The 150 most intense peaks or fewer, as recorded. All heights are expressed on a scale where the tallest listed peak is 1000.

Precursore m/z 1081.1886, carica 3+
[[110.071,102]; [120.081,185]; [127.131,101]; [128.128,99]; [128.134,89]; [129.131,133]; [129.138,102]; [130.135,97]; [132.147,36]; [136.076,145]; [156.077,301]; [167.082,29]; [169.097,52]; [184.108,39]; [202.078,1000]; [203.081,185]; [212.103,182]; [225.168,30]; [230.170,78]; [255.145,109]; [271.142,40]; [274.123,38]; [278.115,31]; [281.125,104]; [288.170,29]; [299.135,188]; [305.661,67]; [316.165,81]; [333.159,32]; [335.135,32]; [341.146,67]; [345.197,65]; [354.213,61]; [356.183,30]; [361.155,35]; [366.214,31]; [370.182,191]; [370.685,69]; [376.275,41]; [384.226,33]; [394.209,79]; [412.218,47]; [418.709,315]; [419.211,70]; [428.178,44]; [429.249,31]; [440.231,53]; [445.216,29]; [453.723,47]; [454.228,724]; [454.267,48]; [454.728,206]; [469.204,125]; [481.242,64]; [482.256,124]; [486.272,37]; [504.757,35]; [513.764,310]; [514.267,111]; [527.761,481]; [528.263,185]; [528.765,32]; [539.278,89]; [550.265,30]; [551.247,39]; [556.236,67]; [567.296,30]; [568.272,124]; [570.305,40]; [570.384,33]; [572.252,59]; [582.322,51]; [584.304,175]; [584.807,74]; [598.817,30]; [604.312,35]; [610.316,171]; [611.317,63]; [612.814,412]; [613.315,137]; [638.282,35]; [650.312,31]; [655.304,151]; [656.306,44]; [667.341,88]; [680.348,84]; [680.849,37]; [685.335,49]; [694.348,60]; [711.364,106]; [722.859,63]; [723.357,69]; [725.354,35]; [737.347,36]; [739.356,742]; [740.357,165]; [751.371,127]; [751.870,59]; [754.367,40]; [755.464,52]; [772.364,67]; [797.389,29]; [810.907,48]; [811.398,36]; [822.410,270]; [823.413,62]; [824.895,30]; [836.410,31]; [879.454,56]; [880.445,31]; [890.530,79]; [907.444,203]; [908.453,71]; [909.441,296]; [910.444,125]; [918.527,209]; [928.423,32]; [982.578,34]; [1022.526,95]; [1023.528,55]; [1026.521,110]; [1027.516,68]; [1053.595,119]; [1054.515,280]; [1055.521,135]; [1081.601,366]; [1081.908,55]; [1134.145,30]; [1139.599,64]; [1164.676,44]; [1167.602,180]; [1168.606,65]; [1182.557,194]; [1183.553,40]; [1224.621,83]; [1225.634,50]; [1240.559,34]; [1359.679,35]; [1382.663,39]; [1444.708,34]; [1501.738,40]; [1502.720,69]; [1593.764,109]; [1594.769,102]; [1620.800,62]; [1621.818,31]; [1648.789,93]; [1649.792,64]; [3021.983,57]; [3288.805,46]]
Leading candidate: [TMT6plex]-DHGAEPAFLGYGGFPNSLC[Carbamidomethyl]ISPNEQVVH, probability 99%
Elemental formula: C142[13C]4H214N37[15N]O44S
Theoretical neutral mass: 3240.5501 Da
Matched intensity: 72%
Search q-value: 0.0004
Protein: Methionine aminopeptidase (map, A0A1Z3VZG4)
Protein positions: 50-77
Specificity: one end was not made by the enzyme
Fragment assignments: 110.071 immonium H, 120.081 immonium F, 127.131 reporter ion, 128.128 reporter ion, 128.134 reporter ion, 129.131 reporter ion, 129.138 reporter ion, 130.135 reporter ion, 136.076 immonium Y, 156.077 y1, 169.097 PA internal, 184.108 PN-CO internal, 212.103 PN internal, 230.170 intact tag, 255.145 y2, 274.123 LC[Carbamidomethyl] internal, 278.115 GYG internal, 281.125 PNS-H2O internal, 299.135 PNS internal, 305.661 b4++, 316.165 PAF internal, 335.135 GYGG internal, 341.146 PNE internal, 345.197 b1, 354.213 y3, 361.155 SLC[Carbamidomethyl] internal, 370.182 b5++, 370.685 b5++ iso1, 412.218 PNSL internal, 418.709 b6++, 419.211 b6++ iso1, 428.178 SPNE internal, 429.249 PAFL internal, 454.228 b7++, 454.728 b7++ iso1, 469.204 PNEQ internal, 481.242 FLGY internal, 482.256 b2, 486.272 PAFLG internal, 527.761 b8++, 528.263 b8++ iso1, 528.765 b8++ iso2, 539.278 b3, 568.272 PNEQV internal, 572.252 PNSLC[Carbamidomethyl] internal, 582.322 a4, 584.304 b9++, 584.807 b9++ iso1, 610.316 b4, 611.317 b4 iso1, 612.814 b10++, 613.315 b10++ iso1, 667.341 PNEQVV internal, 685.335 b11-H2O++, 694.348 b11++, 711.364 a5, 722.859 b12++, 723.357 b12++ iso1, 725.354 y6, 739.356 b5, 740.357 b5 iso1, 751.371 b13++, 751.870 b13++ iso1, 797.389 y14++, 822.410 y7, 823.413 y7 iso1, 824.895 b14++, 836.410 b6, 879.454 a7, 907.444 b7, 908.453 b7 iso1, 909.441 y8, 910.444 y8 iso1, 1022.526 y9, 1023.528 y9 iso1, 1026.521 a8, 1027.516 a8 iso1, 1054.515 b8, 1055.521 b8 iso1, 1139.599 a9, 1167.602 b9, 1168.606 b9 iso1, 1182.557 y10, 1183.553 y10 iso1, 1224.621 b10, 1225.634 b10 iso1, 1382.663 y12, 1444.708 b12, 1501.738 b13, 1593.764 y14, 1594.769 y14 iso1, 1620.800 a14, 1648.789 b14, 1649.792 b14 iso1

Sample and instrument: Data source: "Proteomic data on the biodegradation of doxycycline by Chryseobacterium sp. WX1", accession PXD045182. Organism(s): Chryseobacterium sp. P567. Conditions of this sample: strain: WX1; material: cells; time: 24 h; medium: doxycycline degradation medium. The digesting enzyme was trypsin. Note that the data were acquired on Orbitrap Exploris 480 with HCD fragmentation.